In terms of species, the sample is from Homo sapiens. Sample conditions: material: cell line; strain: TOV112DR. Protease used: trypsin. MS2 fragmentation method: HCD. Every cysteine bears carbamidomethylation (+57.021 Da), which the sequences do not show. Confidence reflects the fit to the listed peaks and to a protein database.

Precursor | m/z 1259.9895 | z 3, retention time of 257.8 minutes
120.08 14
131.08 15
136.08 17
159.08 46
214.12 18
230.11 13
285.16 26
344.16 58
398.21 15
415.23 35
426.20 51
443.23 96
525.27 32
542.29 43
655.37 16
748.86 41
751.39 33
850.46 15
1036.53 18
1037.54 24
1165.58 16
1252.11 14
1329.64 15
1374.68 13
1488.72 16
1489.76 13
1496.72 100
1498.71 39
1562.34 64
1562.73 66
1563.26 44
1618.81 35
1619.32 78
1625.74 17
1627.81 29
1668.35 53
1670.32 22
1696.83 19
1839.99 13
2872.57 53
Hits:
- SAANVVLFDIFVNILTHNLAEPAYEADVAQLEYK (confidence 0.90)
PTMs: none; Formula: C174H265N41O53; Error: +4.4 ppm; Matched intensity: 69%; Bonds covered: 15 of 33; Protein match: Nardilysin (NRDC, O43847); Location: 718-751; Protein's organism: Homo sapiens; Measured neutral mass: 3776.947 Da
Interpreted peaks: y6 (751.39) | y7 (850.46) | y9 (1036.53) | y10 (1165.58) | y13 (1496.72) | y13²⁺ (748.86) | y14 (1625.74) | y15 (1696.83) | y24²⁺ (1374.68) | y26²⁺ (1488.72) | y28²⁺ (1618.81) | y29²⁺ (1668.35) | b2 (159.08) | b3 (230.11) | b4 (344.16) | b5 (443.23) | b6 (542.29) | b7 (655.37) | b5-NH3 (426.20) | b6-NH3 (525.27) | a2 (131.08) | a5 (415.23) | int(NV) (214.12) | int(ANV) (285.16) | immonium F (120.08) | immonium Y (136.08) | y28²⁺+i (1619.32)